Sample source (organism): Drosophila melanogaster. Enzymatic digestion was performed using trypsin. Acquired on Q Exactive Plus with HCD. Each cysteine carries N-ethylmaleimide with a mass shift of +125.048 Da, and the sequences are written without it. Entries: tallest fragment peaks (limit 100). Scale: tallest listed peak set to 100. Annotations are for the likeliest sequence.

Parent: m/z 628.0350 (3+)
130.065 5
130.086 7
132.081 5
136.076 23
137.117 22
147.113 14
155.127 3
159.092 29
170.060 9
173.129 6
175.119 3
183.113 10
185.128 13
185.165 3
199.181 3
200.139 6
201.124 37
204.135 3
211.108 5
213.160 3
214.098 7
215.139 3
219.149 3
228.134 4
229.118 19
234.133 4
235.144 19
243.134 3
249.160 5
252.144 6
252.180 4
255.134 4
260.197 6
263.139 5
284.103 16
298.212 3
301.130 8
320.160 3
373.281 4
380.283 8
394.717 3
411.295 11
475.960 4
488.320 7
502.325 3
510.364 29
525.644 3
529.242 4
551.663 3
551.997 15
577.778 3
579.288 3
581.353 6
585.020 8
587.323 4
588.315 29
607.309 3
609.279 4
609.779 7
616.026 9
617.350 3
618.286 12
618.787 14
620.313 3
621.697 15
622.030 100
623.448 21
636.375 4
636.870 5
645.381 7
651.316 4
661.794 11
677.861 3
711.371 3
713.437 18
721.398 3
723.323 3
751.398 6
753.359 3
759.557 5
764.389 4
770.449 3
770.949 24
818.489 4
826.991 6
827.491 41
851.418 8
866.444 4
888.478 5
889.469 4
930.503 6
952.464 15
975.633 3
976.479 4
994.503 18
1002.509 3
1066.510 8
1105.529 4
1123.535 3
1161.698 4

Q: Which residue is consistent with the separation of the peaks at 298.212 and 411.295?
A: Peak-to-peak difference 113.083; matches leucine or isoleucine (L/I), residue mass 113.084.

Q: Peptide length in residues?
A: Its length is 16 residues.

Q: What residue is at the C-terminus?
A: Arginine, i.e. R.

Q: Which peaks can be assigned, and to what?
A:
622.030 precursor-H2O+++
827.491 y14++
201.124 a2
510.364 y4
770.949 y13++
623.448 y5
229.118 b2
713.437 y12++
551.997 y14+++
185.128 y1
411.295 y3
380.283 y6++
585.020 y15+++
488.320 y8++
645.381 y11++
252.144 internal DK[+8.0142]
581.353 y10++
211.108 b2-H2O
759.557 y6
636.870 y11-NH3++
1105.529 b10-H2O
1161.698 y10
818.489 y14-H2O++
636.375 y11-H2O++
721.398 b6
185.165 internal VL-CO
677.861 b12-H2O++
1123.535 b10
975.633 y8
213.160 internal VL
298.212 y2

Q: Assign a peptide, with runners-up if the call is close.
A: EVLDK[+8.0142]QGETDK[+8.0142]IVLIR[+10.0083], probability 0.99